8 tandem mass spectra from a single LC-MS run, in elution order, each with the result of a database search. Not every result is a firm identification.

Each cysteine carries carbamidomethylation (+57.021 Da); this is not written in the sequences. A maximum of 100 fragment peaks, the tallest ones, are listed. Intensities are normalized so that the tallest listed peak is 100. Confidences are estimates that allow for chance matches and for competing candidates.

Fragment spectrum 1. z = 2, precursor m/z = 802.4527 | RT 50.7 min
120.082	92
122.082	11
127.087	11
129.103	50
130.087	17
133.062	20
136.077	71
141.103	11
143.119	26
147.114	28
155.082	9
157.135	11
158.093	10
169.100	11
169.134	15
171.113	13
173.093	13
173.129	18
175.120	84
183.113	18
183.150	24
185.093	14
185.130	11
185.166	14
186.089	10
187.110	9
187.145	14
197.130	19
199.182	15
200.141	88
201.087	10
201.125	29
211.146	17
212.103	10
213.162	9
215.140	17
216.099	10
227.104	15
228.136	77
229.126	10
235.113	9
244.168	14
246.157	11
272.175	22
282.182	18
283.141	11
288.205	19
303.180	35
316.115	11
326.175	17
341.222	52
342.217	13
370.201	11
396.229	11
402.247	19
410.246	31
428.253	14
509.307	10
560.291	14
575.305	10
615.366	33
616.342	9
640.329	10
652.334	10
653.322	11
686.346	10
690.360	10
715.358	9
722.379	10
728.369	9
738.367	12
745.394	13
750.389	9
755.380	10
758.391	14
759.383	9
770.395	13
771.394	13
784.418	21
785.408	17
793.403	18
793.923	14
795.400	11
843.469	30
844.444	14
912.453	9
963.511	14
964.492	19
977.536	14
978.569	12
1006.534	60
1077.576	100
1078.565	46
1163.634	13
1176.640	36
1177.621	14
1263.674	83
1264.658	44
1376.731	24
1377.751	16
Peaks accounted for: y1 +R (175.120), y2 +A (246.157), y3 +G (303.180), y4 +V (402.247), y6 +NV (615.366), y7 +K(succ) (843.469), y8 +Y (1006.534), y9 +A (1077.576), y10 +V (1176.640), y11 +S (1263.674), b2 +NL (228.136), b3 +L (341.222), b4 +S (428.253), y1-NH3 (158.093), y2-NH3 (229.126), b4-H2O (410.246), b5-H2O (509.307), a2 (200.141), prec-NH3²⁺ (793.923), VA-CO internal (143.119), SV-H2O internal (169.100), VA internal (171.113), LS-CO internal (173.129), LS-H2O internal (183.113), SV internal (187.110), LS internal (201.125), Imm-Y (136.077)
Sequence: NLLSVAYK(succ)NVVGAR (90%)
Error: +11.1 ppm
Intensity explained: 46%

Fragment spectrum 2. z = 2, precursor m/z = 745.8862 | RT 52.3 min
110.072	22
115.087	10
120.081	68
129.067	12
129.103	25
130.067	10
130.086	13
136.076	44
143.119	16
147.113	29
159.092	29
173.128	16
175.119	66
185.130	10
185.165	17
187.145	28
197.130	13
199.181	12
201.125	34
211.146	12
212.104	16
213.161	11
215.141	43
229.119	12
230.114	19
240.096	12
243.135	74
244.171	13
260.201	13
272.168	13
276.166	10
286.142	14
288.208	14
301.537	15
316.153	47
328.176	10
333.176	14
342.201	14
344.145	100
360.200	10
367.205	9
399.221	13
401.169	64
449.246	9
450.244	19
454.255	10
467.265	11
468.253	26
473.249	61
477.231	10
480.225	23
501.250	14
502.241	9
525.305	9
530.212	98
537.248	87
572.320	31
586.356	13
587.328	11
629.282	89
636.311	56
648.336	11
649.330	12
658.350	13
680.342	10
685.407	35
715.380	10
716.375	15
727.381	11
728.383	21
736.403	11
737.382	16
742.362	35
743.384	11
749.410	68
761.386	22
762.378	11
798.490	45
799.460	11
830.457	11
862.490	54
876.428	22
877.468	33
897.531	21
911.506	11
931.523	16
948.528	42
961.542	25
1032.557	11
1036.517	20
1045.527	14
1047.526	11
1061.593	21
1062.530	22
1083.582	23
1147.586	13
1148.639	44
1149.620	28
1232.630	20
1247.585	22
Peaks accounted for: y1 +R (175.119), y2 +T (276.166), y4 +GM(ox) (480.225), y5 +G (537.248), y6 +V (636.311), y7 +L (749.410), y8 +I (862.490), y9 +V (961.542), b3 +(fo)-SDI (344.145), b4 +G (401.169), b5 +E (530.212), b6 +V (629.282), b7 +I (742.362), y5-CH4SO (473.249), y6-CH4SO (572.320), y8-CH4SO (798.490), a3 (316.153), DIG internal (286.142), EVI internal (342.201)
Sequence: (fo)-SDIGEVILVGGM(ox)TR (90%)
Error: +8.9 ppm
Intensity explained: 40%
Source protein: Stress-70 protein, mitochondrial (HSPA9, P38646)

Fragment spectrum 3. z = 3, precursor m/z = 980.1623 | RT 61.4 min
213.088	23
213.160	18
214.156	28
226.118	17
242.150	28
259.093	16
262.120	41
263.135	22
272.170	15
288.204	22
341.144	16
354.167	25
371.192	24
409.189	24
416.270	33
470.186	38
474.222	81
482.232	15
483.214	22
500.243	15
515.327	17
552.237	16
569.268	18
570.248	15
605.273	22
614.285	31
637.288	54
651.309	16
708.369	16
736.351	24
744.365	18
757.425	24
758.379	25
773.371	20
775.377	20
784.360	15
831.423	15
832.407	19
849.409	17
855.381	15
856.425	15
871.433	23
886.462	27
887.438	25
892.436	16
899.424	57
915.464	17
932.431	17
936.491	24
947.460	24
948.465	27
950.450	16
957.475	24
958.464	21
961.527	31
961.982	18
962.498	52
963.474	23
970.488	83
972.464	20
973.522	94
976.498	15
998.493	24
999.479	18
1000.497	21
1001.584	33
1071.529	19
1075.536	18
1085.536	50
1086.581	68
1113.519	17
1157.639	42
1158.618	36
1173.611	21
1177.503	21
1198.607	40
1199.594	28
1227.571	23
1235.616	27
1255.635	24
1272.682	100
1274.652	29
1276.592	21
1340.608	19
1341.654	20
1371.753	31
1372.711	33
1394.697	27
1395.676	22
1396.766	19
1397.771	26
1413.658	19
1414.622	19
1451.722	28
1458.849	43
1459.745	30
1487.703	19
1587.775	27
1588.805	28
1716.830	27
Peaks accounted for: y4 (474.222), y5 +Y (637.288), y6 +V (736.351), y7 +Y (899.424), y8 +V (998.493), y9 +S (1085.536), y10 +L (1198.607), y12 +PV (1394.697), y13 +G (1451.722), b2 +DP (213.088), b3 +Q (341.144), b4 +E (470.186), b10 (1227.571), b10²⁺ (614.285), b12 +IF (1487.703), b12²⁺ (744.365), y17-H2O²⁺ (976.498), b10-H2O²⁺ (605.273), b17-H2O²⁺ (961.982), b17-NH3²⁺ (962.498), PIM(ox)K(me)EE internal (758.379)
Sequence: DPQEPIM(ox)K(me)EEIFGPVLSVYVYPDDK (45%) / DPQEPIM(ox)KEE(me)IFGPVLSVYVYPDDK (15%) / DPQEPIM(ox)KE(me)EIFGPVLSVYVYPDDK (15%) / DPQEP(ox)IMK(me)EEIFGPVLSVYVYPDDK (15%) / other (10%)
Localization is not certain.
Source protein: Delta-1-pyrroline-5-carboxylate dehydrogenase, mitochondrial (ALDH4A1, P30038)

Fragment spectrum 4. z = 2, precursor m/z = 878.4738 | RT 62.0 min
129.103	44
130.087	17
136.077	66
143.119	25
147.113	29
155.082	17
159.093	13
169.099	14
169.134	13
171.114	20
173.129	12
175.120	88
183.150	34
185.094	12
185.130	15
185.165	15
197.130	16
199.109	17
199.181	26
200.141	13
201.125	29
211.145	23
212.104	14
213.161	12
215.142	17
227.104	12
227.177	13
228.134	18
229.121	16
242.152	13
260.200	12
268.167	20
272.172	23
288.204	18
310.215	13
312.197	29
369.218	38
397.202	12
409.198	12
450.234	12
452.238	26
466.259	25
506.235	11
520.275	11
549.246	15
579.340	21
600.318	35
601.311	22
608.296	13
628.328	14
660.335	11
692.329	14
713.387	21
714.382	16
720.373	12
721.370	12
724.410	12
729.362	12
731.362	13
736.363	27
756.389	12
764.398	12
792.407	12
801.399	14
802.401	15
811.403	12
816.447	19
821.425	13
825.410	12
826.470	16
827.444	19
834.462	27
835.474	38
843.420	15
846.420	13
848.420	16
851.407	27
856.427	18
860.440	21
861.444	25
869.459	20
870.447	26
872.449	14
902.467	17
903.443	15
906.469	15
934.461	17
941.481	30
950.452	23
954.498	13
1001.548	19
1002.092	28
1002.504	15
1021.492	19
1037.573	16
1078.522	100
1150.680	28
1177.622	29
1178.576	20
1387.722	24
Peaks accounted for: y1 +R (175.120), y4 +SST (450.234), y6 +GT (608.296), y7 +Q (736.363), y9 +VD (950.452), y10 +A (1021.492), y11 +G (1078.522), y14 +PLV (1387.722), b2 +(fo)-AV (199.109), b3 +L (312.197), b4 +G (369.218), b5 +P (466.259), b6 +L (579.340), a2 (171.114), prec-H2O²⁺ (869.459), VGA internal (228.134), LGP internal (268.167), PLV internal (310.215)
Sequence: (fo)-AVLGPLVGAVDQGTSSTR (90%)
Error: +9.5 ppm
Intensity explained: 26%

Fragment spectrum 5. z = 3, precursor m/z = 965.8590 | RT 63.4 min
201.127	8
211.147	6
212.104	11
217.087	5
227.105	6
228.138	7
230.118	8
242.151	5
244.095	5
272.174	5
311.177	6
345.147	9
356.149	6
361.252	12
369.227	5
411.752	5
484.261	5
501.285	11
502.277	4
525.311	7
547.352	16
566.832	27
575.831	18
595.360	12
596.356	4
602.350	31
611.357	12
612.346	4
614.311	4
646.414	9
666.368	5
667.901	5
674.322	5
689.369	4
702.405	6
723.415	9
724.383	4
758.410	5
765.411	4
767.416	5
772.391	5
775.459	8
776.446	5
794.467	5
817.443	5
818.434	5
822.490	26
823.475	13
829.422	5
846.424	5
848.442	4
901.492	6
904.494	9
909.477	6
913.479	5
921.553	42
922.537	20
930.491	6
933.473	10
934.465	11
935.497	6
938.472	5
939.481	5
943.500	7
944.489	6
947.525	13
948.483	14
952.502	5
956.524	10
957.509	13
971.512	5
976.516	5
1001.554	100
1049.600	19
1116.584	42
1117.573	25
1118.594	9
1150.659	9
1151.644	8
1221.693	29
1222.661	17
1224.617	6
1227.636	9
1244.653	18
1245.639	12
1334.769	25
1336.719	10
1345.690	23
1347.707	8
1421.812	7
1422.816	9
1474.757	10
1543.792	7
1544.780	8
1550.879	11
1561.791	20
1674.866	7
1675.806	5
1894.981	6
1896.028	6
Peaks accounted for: no ion series assigned
Sequence: no confident match

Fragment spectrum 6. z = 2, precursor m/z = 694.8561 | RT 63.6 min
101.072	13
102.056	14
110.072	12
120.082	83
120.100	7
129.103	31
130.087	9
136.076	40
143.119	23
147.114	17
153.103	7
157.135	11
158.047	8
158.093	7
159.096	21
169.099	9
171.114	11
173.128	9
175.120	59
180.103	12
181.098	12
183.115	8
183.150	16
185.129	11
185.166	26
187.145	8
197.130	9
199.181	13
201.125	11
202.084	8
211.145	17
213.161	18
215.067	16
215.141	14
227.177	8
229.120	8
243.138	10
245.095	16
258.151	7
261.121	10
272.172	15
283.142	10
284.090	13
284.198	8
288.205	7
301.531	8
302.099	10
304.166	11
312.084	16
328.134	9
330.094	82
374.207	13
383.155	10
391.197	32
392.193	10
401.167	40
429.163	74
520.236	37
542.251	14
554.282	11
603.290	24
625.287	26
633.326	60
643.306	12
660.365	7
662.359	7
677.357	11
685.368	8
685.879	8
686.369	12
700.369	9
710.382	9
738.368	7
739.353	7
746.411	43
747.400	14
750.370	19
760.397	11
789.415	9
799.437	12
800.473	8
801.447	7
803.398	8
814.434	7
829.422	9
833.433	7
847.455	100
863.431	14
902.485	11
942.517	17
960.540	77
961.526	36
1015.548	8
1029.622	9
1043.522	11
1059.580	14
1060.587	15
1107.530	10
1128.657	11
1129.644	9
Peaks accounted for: y1 +R (175.120), y2 +E (304.166), y3 +S (391.197), y4 +E (520.236), y5 +L (633.326), y6 +L (746.411), y7 +T (847.455), y8 +L (960.540), b1 +(fo)-E (158.047), b2 +G (215.067), b3 +D (330.094), b4 +V (429.163), b5 +L (542.251), b6 +T (643.306), y1-NH3 (158.093), y8-H2O (942.517), b3-H2O (312.084), b6-H2O (625.287), b7-H2O (738.368), a3 (302.099), a4 (401.167), Imm-E (102.056)
Sequence: (fo)-EGDVLTLLESER (90%)
Error: +10.5 ppm
Intensity explained: 43%
Source protein: Small ribosomal subunit protein eS28 (RPS28, P62857)

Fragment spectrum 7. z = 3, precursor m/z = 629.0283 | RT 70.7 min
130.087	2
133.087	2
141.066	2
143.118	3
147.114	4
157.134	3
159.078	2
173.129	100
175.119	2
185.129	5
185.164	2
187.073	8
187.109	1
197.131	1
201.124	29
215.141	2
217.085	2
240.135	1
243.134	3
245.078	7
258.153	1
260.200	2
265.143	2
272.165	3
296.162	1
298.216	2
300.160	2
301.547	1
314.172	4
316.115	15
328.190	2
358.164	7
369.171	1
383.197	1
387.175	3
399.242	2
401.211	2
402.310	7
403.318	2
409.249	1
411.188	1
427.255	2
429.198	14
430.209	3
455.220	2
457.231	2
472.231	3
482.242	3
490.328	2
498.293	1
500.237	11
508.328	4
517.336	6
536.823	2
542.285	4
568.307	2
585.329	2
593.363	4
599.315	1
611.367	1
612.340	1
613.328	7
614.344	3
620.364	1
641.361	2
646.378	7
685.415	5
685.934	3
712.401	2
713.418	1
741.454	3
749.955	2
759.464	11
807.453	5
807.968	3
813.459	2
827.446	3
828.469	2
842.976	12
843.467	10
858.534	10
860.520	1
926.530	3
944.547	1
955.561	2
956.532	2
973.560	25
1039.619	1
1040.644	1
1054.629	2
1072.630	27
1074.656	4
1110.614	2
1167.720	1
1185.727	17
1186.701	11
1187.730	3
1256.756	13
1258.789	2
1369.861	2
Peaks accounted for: y1 +K (147.114), y2 +L (260.200), y3 +K(me) (402.310), y4 +D (517.336), y5 +E (646.378), y6 +L (759.464), y7 +V (858.534), y8 +D (973.560), y9 +V (1072.630), y9²⁺ (536.823), y10 +L (1185.727), y10²⁺ (593.363), y11 +A (1256.756), y12²⁺ +L (685.415), y13²⁺ +E (749.955), y14²⁺ +D (807.453), y15²⁺ +A (842.976), b2 +SL (201.124), b3 +A (272.165), y1-NH3 (130.087), y6-H2O (741.454), y8-H2O (955.561), y8-NH3 (956.532), y9-H2O (1054.629), y10-H2O (1167.720), y11-NH3²⁺ (620.364), b4-H2O (369.171), a2 (173.129), LA-CO internal (157.134), AD-CO internal (159.078), LA internal (185.129), AD internal (187.073), EL-CO internal (215.141), DE-CO internal (217.085), EL internal (243.134), DE internal (245.078), ELA-H2O internal (296.162), LAL internal (298.216), LAD internal (300.160), ELA internal (314.172), ADE internal (316.115), LVD internal (328.190), DEL internal (358.164), ELAL internal (427.255), LADE internal (429.198), DVLE internal (457.231)
Sequence: SLADELALVDVLEDK(me)LK (90%)
Error: +9.3 ppm
Intensity explained: 73%
Source protein: L-lactate dehydrogenase B chain (LDHB, P07195)

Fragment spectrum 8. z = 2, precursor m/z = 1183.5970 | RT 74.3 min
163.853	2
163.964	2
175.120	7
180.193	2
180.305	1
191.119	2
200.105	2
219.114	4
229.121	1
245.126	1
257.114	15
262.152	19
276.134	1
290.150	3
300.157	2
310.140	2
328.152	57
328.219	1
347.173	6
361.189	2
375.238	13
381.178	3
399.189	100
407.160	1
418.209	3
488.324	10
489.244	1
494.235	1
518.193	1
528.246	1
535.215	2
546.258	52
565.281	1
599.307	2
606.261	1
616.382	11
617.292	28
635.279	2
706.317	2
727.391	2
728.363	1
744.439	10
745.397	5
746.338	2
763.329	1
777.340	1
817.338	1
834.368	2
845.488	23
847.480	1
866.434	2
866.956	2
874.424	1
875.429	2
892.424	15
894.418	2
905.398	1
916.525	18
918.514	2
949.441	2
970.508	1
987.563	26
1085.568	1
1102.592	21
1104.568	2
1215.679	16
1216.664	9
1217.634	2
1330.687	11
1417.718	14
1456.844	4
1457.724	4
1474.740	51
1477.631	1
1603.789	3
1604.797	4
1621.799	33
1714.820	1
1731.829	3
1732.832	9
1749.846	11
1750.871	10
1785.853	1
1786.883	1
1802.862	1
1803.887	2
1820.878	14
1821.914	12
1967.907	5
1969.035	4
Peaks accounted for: y1 +R (175.120), y2 +S (262.152), y3 +L (375.238), y4 +L (488.324), y5 +Q (616.382), y6 +Q (744.439), y7 +T (845.488), y8 +A (916.525), y9 +A (987.563), y10 +D (1102.592), y11 +L (1215.679), y12 +D (1330.687), y13 +S (1417.718), y14 +G (1474.740), y15 +F (1621.799), y16²⁺ +Q (875.429), b2 +(fo)-EV (257.114), b3 +A (328.152), b4 +A (399.189), b5 +F (546.258), b6 +A (617.292), b8 +QF (892.424), b9 +G (949.441), y2-NH3 (245.126), y10-NH3 (1085.568), y14-NH3 (1457.724), y15-H2O (1603.789), y15-NH3 (1604.797), y16-NH3 (1732.832), y16-H2O²⁺ (866.434), y17-NH3 (1803.887), b3-H2O (310.140), b4-H2O (381.178), b5-H2O (528.246), b8-H2O (874.424), a2 (229.121), a3 (300.157), AF-CO internal (191.119), AQ internal (200.105), AF internal (219.114), QF internal (276.134), AAF internal (290.150), FAQ internal (347.173), AAFA internal (361.189), FGSD internal (407.160), AFAQ internal (418.209)
Sequence: (fo)-EVAAFAQFGSDLDAATQQLLSR (90%)
Error: +10.3 ppm
Intensity explained: 83%
Source protein: ATP synthase F(1) complex subunit alpha, mitochondrial (ATP5F1A, P25705)

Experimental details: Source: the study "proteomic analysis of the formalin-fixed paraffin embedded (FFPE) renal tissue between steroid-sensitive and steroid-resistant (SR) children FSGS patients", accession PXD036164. Species of origin: Homo sapiens. Sample conditions: material: kidney biopsy, formalin-fixed paraffin-embedded; clinical group: focal segmental glomerulosclerosis (children). Digestion enzyme: trypsin. Mass spectrometer Q Exactive HF, fragmentation HCD.